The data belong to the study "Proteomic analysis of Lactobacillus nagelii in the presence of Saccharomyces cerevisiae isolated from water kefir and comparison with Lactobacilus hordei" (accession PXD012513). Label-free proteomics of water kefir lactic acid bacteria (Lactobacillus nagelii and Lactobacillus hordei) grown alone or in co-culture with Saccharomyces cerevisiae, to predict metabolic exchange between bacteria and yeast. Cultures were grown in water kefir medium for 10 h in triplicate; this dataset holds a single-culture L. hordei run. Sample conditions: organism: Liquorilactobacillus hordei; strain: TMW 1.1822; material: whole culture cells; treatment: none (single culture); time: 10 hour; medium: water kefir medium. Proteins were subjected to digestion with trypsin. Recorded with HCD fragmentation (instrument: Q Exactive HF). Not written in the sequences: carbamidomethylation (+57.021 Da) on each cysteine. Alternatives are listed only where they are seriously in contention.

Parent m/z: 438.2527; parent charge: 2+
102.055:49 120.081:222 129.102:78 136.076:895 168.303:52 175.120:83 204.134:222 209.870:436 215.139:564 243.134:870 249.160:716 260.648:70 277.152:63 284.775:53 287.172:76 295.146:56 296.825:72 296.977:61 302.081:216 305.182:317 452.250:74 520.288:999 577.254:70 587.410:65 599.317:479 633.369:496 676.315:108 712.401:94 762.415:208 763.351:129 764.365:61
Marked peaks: [(520.288, "y4"), (243.134, "b2"), (215.139, "a2"), (633.369, "y5"), (120.081, "immonium F"), (762.415, "y6"), (175.120, "y1"), (260.648, "y4++"), (102.055, "immonium E")]
Peptide matches:
  LELPFTR (very likely)
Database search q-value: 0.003
Precursor neutral mass: 874.491 Da
Residues the ladder does not order: P4-T6
Probable second peptide in the scan: YLFFTGK, 2+, precursor 438.24. Ions: y2 204.134, b2 277.152, y3 305.182, y4 452.250, y5 599.317, y6 712.401